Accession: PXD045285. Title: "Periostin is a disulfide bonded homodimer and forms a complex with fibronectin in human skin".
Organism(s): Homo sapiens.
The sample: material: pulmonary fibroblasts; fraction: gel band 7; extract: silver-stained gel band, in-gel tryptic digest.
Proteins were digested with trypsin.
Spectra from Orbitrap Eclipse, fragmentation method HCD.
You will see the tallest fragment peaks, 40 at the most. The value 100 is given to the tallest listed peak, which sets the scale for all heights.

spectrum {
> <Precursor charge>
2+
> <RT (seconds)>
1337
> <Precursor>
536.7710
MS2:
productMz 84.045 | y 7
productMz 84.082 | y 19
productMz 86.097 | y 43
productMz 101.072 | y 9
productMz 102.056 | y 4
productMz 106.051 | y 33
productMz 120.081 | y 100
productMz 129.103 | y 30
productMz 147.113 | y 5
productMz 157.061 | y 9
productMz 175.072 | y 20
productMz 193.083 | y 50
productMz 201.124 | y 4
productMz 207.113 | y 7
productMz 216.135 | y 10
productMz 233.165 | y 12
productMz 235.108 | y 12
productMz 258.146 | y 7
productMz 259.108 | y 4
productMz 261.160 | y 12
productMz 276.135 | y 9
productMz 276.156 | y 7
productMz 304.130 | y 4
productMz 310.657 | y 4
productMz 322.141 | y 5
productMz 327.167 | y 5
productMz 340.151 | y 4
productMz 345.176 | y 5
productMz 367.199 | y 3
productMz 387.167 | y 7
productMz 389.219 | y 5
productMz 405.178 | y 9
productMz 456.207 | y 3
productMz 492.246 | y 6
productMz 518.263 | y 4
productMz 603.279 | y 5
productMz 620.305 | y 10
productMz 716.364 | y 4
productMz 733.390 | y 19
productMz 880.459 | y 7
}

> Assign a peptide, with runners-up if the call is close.
SKEFQLFSS (0.99)

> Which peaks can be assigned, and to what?
y1+ 106.051; y2+ 193.083; y3+ 340.151; b2+ 216.135; b3+ 345.176; b4+ 492.246; b5+ 620.305; b5++ 310.657; b6+ 733.390; b6++ 367.199; b7+ 880.459; y2-H2O+ 175.072; y3-H2O+ 322.141; b3-H2O+ 327.167; b5-NH3+ 603.279; b6-NH3+ 716.364; int(FS-CO) 207.113; int(LF-CO) 233.165; int(FS) 235.108; int(KE) 258.146; int(LF) 261.160; int(FQ) 276.135; int(EFQ-H2O) 387.167; int(FQL) 389.219; int(EFQ) 405.178; int(EFQL) 518.263; imm. E-H2O 84.045; imm. K-NH3 84.082; imm. L/I 86.097; imm. Q 101.072; imm. E 102.056; imm. F 120.081

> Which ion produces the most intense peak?
m/z 120.081 = imm. F; the immonium ion of phenylalanine.

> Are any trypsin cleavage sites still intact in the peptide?
1 found, after K2.

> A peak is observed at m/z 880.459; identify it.
m/z 880.459 corresponds to b7+, i.e. the first 7 residues (SKEFQLF), charge 1+.

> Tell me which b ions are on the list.
b2, b3, b4, b5, b6 and b7.